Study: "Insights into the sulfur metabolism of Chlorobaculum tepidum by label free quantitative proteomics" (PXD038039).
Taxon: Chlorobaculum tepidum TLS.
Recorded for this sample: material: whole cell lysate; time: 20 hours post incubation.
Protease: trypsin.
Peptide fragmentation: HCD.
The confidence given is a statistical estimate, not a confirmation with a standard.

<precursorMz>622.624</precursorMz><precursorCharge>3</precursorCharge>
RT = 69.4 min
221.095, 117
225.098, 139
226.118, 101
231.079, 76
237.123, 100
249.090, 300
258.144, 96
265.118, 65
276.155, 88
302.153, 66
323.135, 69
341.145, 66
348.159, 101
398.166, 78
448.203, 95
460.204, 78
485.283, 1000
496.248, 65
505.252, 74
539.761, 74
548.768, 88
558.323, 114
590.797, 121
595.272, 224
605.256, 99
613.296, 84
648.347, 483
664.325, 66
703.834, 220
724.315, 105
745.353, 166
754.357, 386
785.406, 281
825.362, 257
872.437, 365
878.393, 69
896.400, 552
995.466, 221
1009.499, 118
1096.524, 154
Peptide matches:
1. DDKTYFSHSHYPGGVR (confidence 99%)
Elemental formula: C83H116N24O26 | Calculated monoisotopic mass: 1864.8493 Da | Share of listed intensity explained: 58% | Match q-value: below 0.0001 | Species: Chlorobaculum tepidum
Identified fragments:
221.095, 117 = unassigned
225.098, 139 = internal SH
226.118, 101 = unassigned
231.079, 76 = unassigned
237.123, 100 = internal TY-CO
249.090, 300 = unassigned
258.144, 96 = unassigned
265.118, 65 = internal TY
276.155, 88 = unassigned
302.153, 66 = unassigned
323.135, 69 = unassigned
341.145, 66 = b3-H2O
348.159, 101 = unassigned
398.166, 78 = unassigned
448.203, 95 = unassigned
460.204, 78 = b4
485.283, 1000 = y5
496.248, 65 = y9-H2O²⁺
505.252, 74 = y9²⁺
539.761, 74 = y10-H2O²⁺
548.768, 88 = y10²⁺
558.323, 114 = unassigned
590.797, 121 = unassigned
595.272, 224 = unassigned
605.256, 99 = b5-H2O
613.296, 84 = y11-H2O²⁺
648.347, 483 = y6
664.325, 66 = unassigned
703.834, 220 = y12²⁺
724.315, 105 = unassigned
745.353, 166 = y13-H2O²⁺
754.357, 386 = y13²⁺
785.406, 281 = y7
825.362, 257 = unassigned
872.437, 365 = y8
878.393, 69 = unassigned
896.400, 552 = unassigned
995.466, 221 = unassigned
1009.499, 118 = y9
1096.524, 154 = y10
Further peaks fit a co-eluting peptide: M(+15.99)TVATEFGDEK (2+), giving b2 249.090, y2 276.155, b3 348.159, y4 448.203, y5 595.272, y6 724.315, y7 825.362, y8 896.400, y9 995.466